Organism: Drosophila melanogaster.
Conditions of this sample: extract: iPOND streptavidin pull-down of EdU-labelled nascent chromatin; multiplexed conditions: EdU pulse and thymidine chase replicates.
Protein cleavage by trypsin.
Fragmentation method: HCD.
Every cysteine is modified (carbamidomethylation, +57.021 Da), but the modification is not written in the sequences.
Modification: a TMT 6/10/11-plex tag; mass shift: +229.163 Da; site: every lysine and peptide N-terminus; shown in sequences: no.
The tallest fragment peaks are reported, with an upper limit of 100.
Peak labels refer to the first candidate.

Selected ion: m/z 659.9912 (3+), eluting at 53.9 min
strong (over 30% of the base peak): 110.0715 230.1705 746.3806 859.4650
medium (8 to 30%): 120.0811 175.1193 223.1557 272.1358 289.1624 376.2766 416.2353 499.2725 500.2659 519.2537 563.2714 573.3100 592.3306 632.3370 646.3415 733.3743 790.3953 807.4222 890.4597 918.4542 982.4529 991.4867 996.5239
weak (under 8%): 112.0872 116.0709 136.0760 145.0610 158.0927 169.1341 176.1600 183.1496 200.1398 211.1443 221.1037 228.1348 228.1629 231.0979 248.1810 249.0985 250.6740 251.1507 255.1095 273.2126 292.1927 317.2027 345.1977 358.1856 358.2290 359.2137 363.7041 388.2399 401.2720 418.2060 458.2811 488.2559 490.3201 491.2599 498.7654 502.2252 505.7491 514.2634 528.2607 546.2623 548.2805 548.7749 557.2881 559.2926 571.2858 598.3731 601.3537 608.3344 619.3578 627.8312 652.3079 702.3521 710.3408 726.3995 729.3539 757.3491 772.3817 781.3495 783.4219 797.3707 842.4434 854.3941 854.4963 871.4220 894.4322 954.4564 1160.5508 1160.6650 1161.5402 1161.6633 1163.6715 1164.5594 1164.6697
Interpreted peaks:
175.1193,y1
289.1624,y2
418.2060,y3
519.2537,y4
632.3370,y5
746.3806,y6
859.4650,y7
996.5239,y8
498.7654,y8++
345.1977,b1
416.2353,b2
563.2714,b3
710.3408,b4
797.3707,b5
854.3941,b6
982.4529,b7
158.0927,y1-NH3
272.1358,y2-NH3
502.2252,y4-NH3
729.3539,y6-NH3
842.4434,y7-NH3
499.2725,b3-CH4SO
646.3415,b4-CH4SO
733.3743,b5-CH4SO
790.3953,b6-CH4SO
918.4542,b7-CH4SO
772.3817,b12-NH3++
317.2027,a1
388.2399,a2
954.4564,a7
145.0610,internal SG
200.1398,internal IN-CO
223.1557,internal HI-CO
228.1348,internal IN
231.0979,internal TE
251.1507,internal HI
110.0715,imm H
112.0872,imm R-NH3
120.0811,imm F
230.1705,tag ion
First choice: DAM[Oxidation]FSGQHINITENR
ID confidence: 0.99
Molecular formula: C80[13C]4H133N24[15N]O28S | Calculated mass: 1976.9577 Da | Precursor mass error: -3.0 ppm | Share of listed intensity explained: 65% | Cleavages seen: 14 of 14 | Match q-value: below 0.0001 | Source protein: Glucose-6-phosphate isomerase (Pgi, P52029) | Order not shown by the fragments: none